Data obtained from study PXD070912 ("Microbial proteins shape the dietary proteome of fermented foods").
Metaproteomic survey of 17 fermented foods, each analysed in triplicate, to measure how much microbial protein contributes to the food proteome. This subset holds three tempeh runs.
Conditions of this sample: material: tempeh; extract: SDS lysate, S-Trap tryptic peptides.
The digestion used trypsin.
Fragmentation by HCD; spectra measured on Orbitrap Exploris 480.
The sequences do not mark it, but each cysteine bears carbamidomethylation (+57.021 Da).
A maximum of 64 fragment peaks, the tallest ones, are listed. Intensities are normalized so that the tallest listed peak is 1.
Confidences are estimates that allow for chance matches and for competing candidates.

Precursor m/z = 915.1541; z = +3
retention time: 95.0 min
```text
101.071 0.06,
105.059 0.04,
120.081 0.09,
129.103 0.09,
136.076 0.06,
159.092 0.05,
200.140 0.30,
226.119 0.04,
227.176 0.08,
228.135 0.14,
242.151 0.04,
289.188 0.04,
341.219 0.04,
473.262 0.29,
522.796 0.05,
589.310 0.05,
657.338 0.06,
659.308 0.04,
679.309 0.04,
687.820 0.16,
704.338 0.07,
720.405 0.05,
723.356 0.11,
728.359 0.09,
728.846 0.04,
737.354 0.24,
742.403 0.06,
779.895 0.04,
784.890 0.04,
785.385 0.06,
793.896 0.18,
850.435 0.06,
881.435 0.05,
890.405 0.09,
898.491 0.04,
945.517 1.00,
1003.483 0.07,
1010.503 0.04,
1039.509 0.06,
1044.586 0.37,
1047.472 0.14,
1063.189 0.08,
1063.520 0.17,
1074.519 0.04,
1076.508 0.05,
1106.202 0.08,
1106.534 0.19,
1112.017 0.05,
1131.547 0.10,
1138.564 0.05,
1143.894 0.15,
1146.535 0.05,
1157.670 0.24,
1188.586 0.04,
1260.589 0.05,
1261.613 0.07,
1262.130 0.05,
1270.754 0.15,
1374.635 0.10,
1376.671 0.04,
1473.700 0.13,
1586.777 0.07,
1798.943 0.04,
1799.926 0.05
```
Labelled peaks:
- y3 +AAK, 289.188
- y7, 720.405
- y9 +PQ, 945.517
- y9++, 473.262
- y10 +V, 1044.586
- y10++, 522.796
- y11 +I, 1157.670
- y12 +L, 1270.754
- b5, 589.310
- b6 +D, 704.338
- b8 +GE, 890.405
- b9 +L, 1003.483
- b10 +Q, 1131.547
- b11 +E, 1260.589
- b12++ +G, 659.308
- b13 +G, 1374.635
- b13++, 687.820
- b14 +V, 1473.700
- b14++, 737.354
- b15 +L, 1586.777
- b15++, 793.896
- b16++ +I, 850.435
- b17 +V, 1798.943
- y1-H2O, 129.103
- y2-H2O, 200.140
- b13-NH3++, 679.309
- b14-NH3++, 728.846
- b15-H2O++, 784.890
- b15-NH3++, 785.385
- int PQ, 226.119
- int LI, 227.176
- int LQ, 242.151
- int PQNFAV, 657.338
- immonium Q, 101.071
- immonium F, 120.081
Suggested sequence: GERVFDGELQEGGVLIVPQNFAVAAK
Estimated probability: 0.99
Competing matches: none in contention
Elemental formula: C123H195N33O38; Intensity explained: 68%; Backbone bonds with an ion: 14 of 25; Termini: one end was not made by the enzyme; Order taken from the database: G1-F5, G7-E8, P18-Q19, N20-V23, A24-K26